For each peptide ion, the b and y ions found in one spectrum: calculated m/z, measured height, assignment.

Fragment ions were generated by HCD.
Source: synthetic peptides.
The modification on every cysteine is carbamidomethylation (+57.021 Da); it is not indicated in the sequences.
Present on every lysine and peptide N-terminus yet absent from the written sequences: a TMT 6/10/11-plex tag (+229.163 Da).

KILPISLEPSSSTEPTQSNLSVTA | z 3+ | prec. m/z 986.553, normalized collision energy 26
191.103 100 y2+
290.171 20 y3+
350.760 10 b2++
377.203 20 y4+
407.302 50 b3++
490.287 10 y5+
512.370 50 b5++
555.886 30 b6++
612.428 80 b7++
676.950 569 b8++
691.362 10 y7+
725.476 20 b9++
768.992 50 b10++
812.508 60 b11++
813.596 40 b3+
856.024 50 b12++
906.548 100 b13++
971.069 999 b14++
1017.521 70 y10+
1019.595 10 b15++
1023.733 20 b5+
1070.119 70 b16++
1134.149 90 b17++
1177.665 40 b18++
1223.849 10 b7+
1234.686 40 b19++
1291.228 60 b20++
1334.744 30 b21++
1352.892 80 b8+

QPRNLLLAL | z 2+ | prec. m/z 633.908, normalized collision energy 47
132.102 240 y1+
203.139 190 y2+
358.229 999 b1+
363.216 669 b4++
419.758 450 b5++
455.282 60 b2+
476.301 340 b6++
532.843 70 b7++
611.383 40 b3+
725.426 70 b4+
838.510 90 b5+
909.588 90 y8+
951.594 90 b6+
1064.678 20 b7+

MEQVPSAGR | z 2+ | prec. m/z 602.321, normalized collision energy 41
175.119 390 y1+
232.140 60 y2+
303.178 70 y3+
361.211 230 b1+
390.210 30 y4+
487.262 460 y5+
490.253 460 b2+
586.331 110 y6+
618.312 999 b3+
714.389 190 y7+
717.380 460 b4+
814.433 20 b5+
843.432 180 y8+
901.465 50 b6+
972.502 20 b7+

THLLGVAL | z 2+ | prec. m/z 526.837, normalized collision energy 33
132.102 40 y1+
203.139 120 y2+
331.218 10 b1+
347.726 130 b4++
376.237 999 b5++
425.771 200 b6++
461.290 80 b7++
468.277 220 b2+
581.361 90 b3+
694.445 40 b4+
751.466 80 b5+
850.535 30 b6+

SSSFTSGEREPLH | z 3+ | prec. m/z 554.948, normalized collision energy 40
156.077 999 y1+
269.161 30 y2+
317.202 60 b1+
366.214 50 y3+
404.234 80 b2+
491.266 330 b3+
584.793 190 b9++
638.335 160 b4+
649.315 150 b10++
651.357 20 y5+
697.841 190 b11++
739.382 70 b5+
754.383 80 b12++
780.400 10 y6+
826.414 40 b6+
837.421 60 y7+
883.436 30 b7+
924.453 100 y8+
1012.478 60 b8+
1025.501 50 y9+

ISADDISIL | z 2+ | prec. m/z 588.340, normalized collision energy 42
132.102 30 y1+
245.186 60 y2+
343.254 210 b1+
430.286 100 b2+
501.323 90 b3+
616.350 270 b4+
731.377 999 b5+
844.461 100 b6+
931.493 90 b7+

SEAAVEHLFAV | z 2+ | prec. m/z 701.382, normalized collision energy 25
336.192 20 y3+
446.245 10 b2+
449.276 20 y4+
477.248 729 b7++
533.790 999 b8++
586.335 40 y5+
588.319 20 b4+
607.324 869 b9++
642.843 889 b10++
715.377 10 y6+
816.430 120 b6+
953.489 40 b7+
1066.573 10 b8+

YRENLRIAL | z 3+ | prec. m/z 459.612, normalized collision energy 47
132.102 741 y1+
203.139 330 y2+
275.171 237 b2++
339.692 247 b3++
393.234 639 b1+
396.714 999 b4++
453.256 391 b5++
472.324 330 y4+
492.801 31 y8++
531.306 72 b6++
549.335 41 b2+
585.408 155 y5+
678.377 72 b3+
699.451 144 y6+
792.420 103 b4+
828.494 144 y7+
905.504 175 b5+

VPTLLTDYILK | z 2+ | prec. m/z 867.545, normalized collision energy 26
329.239 999 b1+
376.276 140 y1+
426.291 10 b2+
489.360 110 y2+
527.339 20 b3+
602.444 50 y3+
640.423 60 b4+
703.429 180 y10++
753.507 80 b5+
765.507 210 y4+
854.555 30 b6+
880.534 50 y5+
969.582 160 b7+
981.582 110 y6+
1094.666 70 y7+
1132.645 30 b8+
1207.750 20 y8+
1245.729 50 b9+
1308.798 10 y9+
1358.813 50 b10+
1405.850 749 y10+

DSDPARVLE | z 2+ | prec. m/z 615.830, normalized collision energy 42
148.060 40 y1+
261.145 30 y2+
345.197 100 b1+
432.229 60 b2+
436.227 100 b6++
485.761 20 b7++
516.314 30 y4+
542.303 20 b8++
547.256 999 b3+
644.309 40 b4+
684.404 989 y6+
715.346 80 b5+
886.463 80 y8+